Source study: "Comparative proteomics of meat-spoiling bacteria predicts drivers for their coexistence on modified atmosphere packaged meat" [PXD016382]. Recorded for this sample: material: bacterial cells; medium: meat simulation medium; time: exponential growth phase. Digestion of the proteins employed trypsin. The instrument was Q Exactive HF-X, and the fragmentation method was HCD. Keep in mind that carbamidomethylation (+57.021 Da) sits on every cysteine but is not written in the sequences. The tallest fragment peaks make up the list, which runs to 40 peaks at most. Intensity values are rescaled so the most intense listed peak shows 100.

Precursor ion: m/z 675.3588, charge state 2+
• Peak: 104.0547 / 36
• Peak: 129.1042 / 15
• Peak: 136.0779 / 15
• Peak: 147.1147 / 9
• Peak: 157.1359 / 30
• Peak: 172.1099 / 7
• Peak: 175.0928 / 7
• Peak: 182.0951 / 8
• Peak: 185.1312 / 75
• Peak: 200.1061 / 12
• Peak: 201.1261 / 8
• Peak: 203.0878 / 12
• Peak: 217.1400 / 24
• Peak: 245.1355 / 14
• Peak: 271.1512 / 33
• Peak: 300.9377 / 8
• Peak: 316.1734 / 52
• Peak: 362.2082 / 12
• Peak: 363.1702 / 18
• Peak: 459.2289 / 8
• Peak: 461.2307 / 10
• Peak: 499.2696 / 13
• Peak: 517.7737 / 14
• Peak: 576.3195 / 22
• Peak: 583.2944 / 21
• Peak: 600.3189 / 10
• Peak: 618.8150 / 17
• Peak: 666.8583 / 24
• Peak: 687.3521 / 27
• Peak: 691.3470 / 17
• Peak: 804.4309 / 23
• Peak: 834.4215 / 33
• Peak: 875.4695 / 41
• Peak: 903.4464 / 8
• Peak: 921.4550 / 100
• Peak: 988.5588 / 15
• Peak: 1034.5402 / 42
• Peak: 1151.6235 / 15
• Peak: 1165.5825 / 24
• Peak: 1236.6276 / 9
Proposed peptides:
#1 IAMLSFSTHGSAK - 99%
Modifications: none
Precursor error: +16.4 ppm
Cleavages seen: 10 of 12
Observed mass: 1348.703 Da
Residues whose order the peaks leave open: G10-A12
Annotation: {"y1": 147.1147, "y4": 362.2082, "y5": 499.2696, "y6": 600.3189, "y7": 687.3521, "y8": 834.4215, "y9": 921.4550, "y9²⁺": 461.2307, "y10": 1034.5402, "y10²⁺": 517.7737, "y11": 1165.5825, "y11²⁺": 583.2944, "y12": 1236.6276, "y12²⁺": 618.8150, "b2": 185.1312, "b3": 316.1734, "y1-H2O": 129.1042, "y2-NH3": 201.1261, "y9-H2O": 903.4464, "a2": 157.1359, "internal AM-CO": 175.0928, "internal AM": 203.0878, "internal ML-CO": 217.1400, "internal ML": 245.1355, "Imm-M": 104.0547}
Likely also present: QAYIALDGTGVSR/2 at m/z 675.86, with b2 200.1061, b3 363.1702, y6 576.3195, y7 691.3470, y8 804.4309, y9 875.4695, y10 988.5588, y11 1151.6235